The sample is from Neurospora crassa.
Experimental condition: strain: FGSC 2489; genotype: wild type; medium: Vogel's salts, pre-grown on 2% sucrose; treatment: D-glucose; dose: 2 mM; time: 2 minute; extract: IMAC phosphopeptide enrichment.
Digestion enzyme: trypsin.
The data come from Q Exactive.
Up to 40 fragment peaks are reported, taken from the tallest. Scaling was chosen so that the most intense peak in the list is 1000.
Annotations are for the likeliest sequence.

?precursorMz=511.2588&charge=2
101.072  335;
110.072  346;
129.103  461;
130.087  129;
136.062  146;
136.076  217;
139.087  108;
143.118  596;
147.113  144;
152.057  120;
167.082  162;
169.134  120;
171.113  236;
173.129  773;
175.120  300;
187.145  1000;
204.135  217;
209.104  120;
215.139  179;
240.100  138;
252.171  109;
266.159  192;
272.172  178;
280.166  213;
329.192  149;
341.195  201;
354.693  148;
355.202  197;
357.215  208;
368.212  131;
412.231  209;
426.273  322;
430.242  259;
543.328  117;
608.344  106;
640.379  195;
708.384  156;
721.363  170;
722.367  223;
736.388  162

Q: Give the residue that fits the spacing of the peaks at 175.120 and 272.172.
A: For a gap of 97.052, the match is proline (P), with residue mass 97.053.

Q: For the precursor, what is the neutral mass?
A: Result 1020.503 Da; calc: (m/z − 1.00728) × 2.

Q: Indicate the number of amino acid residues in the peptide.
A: The peptide has 9 residues.

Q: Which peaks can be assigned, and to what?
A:
175.120	y1 +R
272.172	y2 +P
430.242	y4 +AS
543.328	y5 +L
640.379	y6 +P
215.139	b2 +LT
341.195	y3-H2O
412.231	y4-H2O
355.202	y7-H3PO4 2+
187.145	a2

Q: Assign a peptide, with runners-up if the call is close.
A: LTS[Phospho]PLASPR
Estimated confidence: firm

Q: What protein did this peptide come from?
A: DH domain-containing protein (NCU10282, A7UW66), residues 171 to 179.